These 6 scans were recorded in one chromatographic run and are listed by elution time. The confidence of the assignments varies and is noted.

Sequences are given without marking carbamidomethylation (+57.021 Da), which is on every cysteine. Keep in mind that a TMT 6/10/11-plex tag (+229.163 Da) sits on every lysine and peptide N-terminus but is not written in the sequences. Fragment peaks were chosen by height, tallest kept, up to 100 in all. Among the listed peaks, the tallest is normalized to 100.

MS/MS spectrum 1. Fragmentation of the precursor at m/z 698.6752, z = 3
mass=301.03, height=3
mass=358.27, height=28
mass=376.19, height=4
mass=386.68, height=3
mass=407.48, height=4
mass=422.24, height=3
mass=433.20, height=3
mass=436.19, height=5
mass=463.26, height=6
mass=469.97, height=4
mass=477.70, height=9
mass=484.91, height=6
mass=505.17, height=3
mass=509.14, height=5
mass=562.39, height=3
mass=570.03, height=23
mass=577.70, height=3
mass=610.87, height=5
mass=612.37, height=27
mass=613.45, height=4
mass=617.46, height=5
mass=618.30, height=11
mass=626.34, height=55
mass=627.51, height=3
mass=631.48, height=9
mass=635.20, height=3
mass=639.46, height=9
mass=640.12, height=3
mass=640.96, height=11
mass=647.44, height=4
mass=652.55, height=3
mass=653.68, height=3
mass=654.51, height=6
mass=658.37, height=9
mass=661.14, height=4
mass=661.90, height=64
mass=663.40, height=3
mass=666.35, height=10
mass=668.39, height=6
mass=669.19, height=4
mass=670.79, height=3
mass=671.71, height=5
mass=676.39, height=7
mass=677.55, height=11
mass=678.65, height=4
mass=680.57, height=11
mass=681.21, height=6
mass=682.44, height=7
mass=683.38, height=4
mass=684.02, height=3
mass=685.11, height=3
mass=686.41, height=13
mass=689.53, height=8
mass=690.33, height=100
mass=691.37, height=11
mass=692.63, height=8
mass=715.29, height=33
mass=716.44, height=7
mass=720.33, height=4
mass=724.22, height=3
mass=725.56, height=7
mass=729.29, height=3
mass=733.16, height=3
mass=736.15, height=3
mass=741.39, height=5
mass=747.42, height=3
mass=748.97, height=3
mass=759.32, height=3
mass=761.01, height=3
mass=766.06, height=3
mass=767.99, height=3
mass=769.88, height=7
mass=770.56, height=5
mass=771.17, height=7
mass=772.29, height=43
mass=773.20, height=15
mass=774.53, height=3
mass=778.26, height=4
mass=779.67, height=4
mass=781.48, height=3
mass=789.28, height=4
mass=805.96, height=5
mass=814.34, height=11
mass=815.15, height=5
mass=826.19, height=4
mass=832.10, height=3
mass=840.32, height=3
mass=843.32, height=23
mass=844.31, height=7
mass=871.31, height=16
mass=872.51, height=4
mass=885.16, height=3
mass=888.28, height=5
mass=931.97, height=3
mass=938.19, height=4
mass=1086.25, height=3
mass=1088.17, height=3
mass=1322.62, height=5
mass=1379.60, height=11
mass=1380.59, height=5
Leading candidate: GP[Oxidation]P[Oxidation]GP[Oxidation]MGPP[Oxidation]GLAGPP[Oxidation]GESGR
Reliability: 20%
Lower-ranked matches: GPP[Oxidation]GP[Oxidation]M[Oxidation]GPP[Oxidation]GLAGPP[Oxidation]GESGR (prob. 10%); GP[Oxidation]P[Oxidation]GPM[Oxidation]GPP[Oxidation]GLAGPP[Oxidation]GESGR (prob. 10%); anything else (prob. 60%)
Peak assignments (top candidate):
ion	m/z
y5	505.17
y6	618.30
y7	715.29
y7 2+	358.27
y8	772.29
y9	843.32
y13 2+	612.37
y14 2+	640.96
b6	814.34
b7	871.31
b10 2+	570.03
b11 2+	626.34
b12	1322.62
b12 2+	661.90
b13	1379.60
b13 2+	690.33
y7 M+1	716.44
y8 M+1	773.20
b6 M+1	815.15
y9 M+1	844.31
b13 M+1	1380.59

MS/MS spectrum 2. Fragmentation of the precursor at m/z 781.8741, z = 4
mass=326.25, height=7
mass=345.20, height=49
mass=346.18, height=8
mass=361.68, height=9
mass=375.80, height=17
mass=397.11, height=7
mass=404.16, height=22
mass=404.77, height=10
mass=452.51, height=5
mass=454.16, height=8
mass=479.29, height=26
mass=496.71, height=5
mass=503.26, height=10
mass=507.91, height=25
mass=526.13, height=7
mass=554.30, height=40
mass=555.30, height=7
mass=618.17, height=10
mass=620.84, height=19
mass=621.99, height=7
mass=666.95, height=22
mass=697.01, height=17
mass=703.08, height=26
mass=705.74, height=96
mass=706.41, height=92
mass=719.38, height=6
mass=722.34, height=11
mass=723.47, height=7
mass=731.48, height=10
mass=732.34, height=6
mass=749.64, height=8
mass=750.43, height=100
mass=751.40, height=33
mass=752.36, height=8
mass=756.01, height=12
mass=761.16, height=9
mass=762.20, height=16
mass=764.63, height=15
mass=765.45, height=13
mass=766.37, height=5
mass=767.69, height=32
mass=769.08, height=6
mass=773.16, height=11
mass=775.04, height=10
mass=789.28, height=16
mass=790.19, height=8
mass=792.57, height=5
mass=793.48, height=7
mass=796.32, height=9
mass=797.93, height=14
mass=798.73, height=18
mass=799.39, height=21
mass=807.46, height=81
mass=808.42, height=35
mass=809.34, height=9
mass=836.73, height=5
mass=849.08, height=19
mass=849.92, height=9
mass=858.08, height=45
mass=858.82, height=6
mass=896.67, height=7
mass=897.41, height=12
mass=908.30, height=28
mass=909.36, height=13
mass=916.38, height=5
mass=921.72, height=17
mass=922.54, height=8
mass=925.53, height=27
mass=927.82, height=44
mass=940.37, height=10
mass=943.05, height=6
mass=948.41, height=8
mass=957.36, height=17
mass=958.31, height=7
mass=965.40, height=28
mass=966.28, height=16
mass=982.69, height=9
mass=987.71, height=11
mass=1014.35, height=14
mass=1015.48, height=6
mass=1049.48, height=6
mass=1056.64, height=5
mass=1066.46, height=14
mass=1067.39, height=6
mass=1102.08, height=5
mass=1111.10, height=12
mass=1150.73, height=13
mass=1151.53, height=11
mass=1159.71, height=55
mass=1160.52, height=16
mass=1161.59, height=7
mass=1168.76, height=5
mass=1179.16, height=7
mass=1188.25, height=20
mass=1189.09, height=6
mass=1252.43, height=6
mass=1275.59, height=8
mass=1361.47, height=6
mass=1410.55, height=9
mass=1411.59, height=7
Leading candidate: GPP[Oxidation]GPVGPP[Oxidation]GSNGPVGEP[Oxidation]GPEGPAGNDGTP[Oxidation]GR
Reliability: 65%
Lower-ranked matches: anything else (prob. 35%)
Peak assignments:
ion	m/z
y3	345.20
y5	503.26
y6	618.17
y8	789.28
y10	957.36
y11	1014.35
y11 2+	507.91
y13 2+	620.84
y15	1410.55
y15 2+	705.74
y17 2+	798.73
y20 2+	925.53
y24 2+	1111.10
y25 2+	1159.71
b4	554.30
b6	750.43
b7	807.46
b12	1275.59
b16 2+	793.48
b17 2+	858.08
b19 2+	943.05
b24 2+	1168.76
y10-NH3	940.37
y24-H2O 2+	1102.08
y26-H2O 2+	1179.16
b3-H2O or y10 2+	479.29
y21 2+ or b20-H2O 2+	982.69
y26 2+ or b25-H2O 2+	1188.25
b4 M+1	555.30
b6 M+1	751.40
y8 M+1	790.19
b7 M+1	808.42
y10 M+1	958.31
y11 M+1	1015.48
y15 M+1	1411.59

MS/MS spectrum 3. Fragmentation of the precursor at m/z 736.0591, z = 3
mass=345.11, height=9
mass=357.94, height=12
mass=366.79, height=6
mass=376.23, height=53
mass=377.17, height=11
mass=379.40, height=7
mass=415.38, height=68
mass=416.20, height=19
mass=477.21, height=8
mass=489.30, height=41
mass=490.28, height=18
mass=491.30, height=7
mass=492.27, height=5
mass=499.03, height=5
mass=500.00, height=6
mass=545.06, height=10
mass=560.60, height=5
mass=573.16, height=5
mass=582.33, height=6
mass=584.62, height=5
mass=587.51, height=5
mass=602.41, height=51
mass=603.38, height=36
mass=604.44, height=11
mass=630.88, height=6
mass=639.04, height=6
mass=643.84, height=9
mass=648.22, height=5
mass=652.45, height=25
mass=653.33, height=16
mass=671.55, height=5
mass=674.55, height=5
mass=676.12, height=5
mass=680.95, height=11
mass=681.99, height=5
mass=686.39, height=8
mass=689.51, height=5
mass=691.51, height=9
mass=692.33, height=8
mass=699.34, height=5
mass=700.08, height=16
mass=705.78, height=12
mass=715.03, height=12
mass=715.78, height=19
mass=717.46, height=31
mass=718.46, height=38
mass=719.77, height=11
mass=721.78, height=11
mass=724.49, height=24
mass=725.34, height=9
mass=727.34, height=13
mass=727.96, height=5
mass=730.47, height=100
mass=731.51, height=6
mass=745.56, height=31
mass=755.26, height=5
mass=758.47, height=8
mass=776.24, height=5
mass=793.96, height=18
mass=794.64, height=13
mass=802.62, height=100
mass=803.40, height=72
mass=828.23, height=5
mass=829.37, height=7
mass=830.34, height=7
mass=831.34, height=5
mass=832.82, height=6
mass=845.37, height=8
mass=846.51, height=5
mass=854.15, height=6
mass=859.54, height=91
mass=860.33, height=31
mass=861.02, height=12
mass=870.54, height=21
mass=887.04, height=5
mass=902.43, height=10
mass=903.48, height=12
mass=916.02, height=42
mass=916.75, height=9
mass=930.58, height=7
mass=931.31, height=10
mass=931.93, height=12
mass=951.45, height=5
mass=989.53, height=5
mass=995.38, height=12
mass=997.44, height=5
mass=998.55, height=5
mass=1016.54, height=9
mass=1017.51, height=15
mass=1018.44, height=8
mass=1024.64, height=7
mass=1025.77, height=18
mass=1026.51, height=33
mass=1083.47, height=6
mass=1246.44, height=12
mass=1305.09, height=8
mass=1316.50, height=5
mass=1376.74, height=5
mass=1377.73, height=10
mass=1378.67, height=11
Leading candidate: DRVNDVCTNGQ[Deamidated]DLIK
Reliability: 55%
Lower-ranked matches: DRVNDVCTN[Deamidated]GQDLIK (prob. 30%); anything else (prob. 15%)
Organism: Homo sapiens
Peak assignments (top candidate):
ion	m/z
y1	376.23
y2	489.30
y3	602.41
y4	717.46
y6	903.48
y7	1017.51
y10	1377.73
y10 2+	689.51
y14 2+	931.93
b1	345.11
b4 2+	357.94
b5	829.37
b5 2+	415.38
b7 2+	545.06
b9 2+	652.45
b10 2+	680.95
b11 2+	745.56
b12 2+	802.62
b13 2+	859.54
b14 2+	916.02
y4-H2O	699.34
b3-H2O	582.33
b12-H2O 2+	793.96
y1 M+1	377.17
y2 M+1	490.28
y7 M+1	1018.44
y10 M+1	1378.67

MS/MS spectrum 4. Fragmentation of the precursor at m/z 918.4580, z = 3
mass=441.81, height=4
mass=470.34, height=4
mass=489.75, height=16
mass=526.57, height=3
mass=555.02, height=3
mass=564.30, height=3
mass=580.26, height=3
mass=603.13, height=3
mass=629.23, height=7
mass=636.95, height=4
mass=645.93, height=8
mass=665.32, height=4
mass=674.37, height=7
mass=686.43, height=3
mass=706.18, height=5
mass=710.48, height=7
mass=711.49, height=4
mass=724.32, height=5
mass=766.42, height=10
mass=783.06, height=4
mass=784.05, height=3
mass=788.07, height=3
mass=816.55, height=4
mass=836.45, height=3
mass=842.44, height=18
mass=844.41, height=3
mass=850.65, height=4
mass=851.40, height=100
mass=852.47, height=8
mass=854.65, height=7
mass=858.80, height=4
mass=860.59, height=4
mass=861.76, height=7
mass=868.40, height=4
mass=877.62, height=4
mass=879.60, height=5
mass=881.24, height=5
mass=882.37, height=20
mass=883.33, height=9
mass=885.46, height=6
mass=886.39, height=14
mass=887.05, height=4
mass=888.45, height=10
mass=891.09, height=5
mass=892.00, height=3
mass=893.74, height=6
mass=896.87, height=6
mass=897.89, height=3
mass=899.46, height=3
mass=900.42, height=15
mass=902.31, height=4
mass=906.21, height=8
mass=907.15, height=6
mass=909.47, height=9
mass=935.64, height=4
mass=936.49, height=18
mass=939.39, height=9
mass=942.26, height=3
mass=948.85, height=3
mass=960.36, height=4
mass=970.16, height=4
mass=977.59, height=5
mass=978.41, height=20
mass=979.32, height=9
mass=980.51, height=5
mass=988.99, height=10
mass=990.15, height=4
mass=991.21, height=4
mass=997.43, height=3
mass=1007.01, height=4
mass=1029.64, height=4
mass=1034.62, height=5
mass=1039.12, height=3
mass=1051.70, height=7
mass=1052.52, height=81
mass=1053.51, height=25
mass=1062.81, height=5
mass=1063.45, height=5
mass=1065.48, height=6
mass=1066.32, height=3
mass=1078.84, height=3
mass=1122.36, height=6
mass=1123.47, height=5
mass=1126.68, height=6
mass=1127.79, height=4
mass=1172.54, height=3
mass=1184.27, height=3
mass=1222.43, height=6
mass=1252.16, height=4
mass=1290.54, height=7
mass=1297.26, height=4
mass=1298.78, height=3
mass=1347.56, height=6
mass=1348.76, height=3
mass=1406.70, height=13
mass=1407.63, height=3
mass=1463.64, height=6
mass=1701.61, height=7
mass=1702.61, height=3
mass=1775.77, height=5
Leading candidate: not identified

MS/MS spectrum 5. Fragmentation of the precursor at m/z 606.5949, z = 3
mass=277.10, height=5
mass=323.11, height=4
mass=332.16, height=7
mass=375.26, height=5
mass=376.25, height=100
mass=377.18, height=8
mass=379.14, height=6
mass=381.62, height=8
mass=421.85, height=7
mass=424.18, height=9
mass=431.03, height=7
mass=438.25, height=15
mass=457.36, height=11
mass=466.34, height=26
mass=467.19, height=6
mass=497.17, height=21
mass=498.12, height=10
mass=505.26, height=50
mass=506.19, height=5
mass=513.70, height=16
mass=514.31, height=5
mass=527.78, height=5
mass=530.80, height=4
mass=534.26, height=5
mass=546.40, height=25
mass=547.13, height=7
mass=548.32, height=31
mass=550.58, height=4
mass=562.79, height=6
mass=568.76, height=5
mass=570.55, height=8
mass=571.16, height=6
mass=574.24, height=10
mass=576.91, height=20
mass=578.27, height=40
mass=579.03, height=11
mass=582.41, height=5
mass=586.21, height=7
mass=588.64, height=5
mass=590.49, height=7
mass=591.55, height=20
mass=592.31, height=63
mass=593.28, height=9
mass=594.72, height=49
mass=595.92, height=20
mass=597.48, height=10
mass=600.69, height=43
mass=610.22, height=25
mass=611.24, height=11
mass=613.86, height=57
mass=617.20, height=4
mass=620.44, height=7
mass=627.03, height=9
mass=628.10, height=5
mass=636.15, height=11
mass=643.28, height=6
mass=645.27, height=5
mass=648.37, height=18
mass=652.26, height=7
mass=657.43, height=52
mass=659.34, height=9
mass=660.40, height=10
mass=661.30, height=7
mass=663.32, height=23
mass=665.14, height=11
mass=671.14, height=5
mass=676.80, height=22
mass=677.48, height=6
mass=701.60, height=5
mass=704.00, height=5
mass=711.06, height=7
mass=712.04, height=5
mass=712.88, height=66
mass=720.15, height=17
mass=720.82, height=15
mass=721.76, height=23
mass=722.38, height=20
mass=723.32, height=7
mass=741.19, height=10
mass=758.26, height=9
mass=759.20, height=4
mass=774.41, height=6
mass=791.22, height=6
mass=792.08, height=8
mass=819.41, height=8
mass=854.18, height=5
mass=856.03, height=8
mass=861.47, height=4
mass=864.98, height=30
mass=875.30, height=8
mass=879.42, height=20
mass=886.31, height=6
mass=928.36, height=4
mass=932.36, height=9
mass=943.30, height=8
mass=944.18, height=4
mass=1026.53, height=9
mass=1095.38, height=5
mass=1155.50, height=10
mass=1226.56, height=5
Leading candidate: CDCPLGYSGLSCEA
Reliability: 90%
Matched intensity: 21%; Organism: Homo sapiens
Peak assignments:
ion	m/z
y3	379.14
y4	466.34
y6	636.15
y8	886.31
y9	943.30
b2	505.26
b3	665.14
b5	875.30
b6	932.36
b7	1095.38
b7 2+	548.32
b10 2+	676.80
b11 2+	720.82
b13 2+	864.98
b13-H2O 2+	856.03
prec-H2O 3+	600.69
y4 M+1	467.19
b2 M+1	506.19
y9 M+1	944.18

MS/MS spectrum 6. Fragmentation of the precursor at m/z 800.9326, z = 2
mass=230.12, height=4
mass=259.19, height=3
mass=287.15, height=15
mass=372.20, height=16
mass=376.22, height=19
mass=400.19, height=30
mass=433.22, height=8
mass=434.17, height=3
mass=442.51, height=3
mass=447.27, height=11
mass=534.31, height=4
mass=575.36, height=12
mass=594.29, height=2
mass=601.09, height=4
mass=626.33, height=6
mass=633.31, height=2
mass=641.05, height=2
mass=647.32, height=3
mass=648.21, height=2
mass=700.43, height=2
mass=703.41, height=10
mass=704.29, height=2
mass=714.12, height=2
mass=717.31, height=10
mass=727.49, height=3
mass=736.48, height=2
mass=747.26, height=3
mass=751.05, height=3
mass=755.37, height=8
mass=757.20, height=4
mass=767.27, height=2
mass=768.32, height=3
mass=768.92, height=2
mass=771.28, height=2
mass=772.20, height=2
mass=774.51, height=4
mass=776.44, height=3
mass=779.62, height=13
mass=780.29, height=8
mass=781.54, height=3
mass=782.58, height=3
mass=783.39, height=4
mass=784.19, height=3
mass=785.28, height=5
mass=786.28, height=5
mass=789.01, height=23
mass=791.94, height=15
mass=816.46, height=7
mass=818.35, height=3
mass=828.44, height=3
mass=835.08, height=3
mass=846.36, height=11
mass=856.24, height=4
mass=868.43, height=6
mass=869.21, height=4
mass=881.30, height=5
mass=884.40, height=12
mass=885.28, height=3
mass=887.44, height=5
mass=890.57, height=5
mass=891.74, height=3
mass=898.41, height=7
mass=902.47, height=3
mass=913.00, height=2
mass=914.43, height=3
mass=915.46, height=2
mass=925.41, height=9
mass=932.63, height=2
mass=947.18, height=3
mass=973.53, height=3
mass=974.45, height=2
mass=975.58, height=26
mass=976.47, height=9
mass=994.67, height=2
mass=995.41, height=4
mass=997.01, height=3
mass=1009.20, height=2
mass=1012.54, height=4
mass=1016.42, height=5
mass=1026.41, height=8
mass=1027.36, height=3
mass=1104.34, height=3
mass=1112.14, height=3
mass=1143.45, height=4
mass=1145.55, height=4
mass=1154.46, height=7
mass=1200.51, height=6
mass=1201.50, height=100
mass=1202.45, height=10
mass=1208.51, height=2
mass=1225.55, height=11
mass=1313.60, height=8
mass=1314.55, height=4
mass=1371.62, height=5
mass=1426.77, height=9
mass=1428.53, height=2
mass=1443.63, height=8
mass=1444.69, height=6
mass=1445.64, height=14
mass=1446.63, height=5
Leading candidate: GIPEEEQMGLLR
Reliability: 99%
Matched intensity: 46%; Organism: Homo sapiens
Peak assignments:
ion	m/z
y6	717.31
y7	846.36
y8	975.58
y10	1201.50
b1	287.15
b2	400.19
b4	626.33
b5	755.37
b6	884.40
b7	1012.54
b8	1143.45
b9	1200.51
b10	1313.60
b11	1426.77
y7-H2O	828.44
b7-NH3	995.41
a1	259.19
a2	372.20
prec-H2O 2+	791.94
b6 M+1	885.28
y8 M+1	976.47
y10 M+1	1202.45

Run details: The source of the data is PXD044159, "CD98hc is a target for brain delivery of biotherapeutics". The biological material was derived from Homo sapiens. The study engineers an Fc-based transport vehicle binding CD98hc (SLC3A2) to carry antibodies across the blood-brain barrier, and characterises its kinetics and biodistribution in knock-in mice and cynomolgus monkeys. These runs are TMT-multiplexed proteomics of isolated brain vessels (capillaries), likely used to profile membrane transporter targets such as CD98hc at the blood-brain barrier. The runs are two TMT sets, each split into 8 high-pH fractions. Digestion enzyme: trypsin. Instrument: Orbitrap Fusion (fragmentation by CID). Fragments were measured at unit resolution, so match them within 0.5 m/z.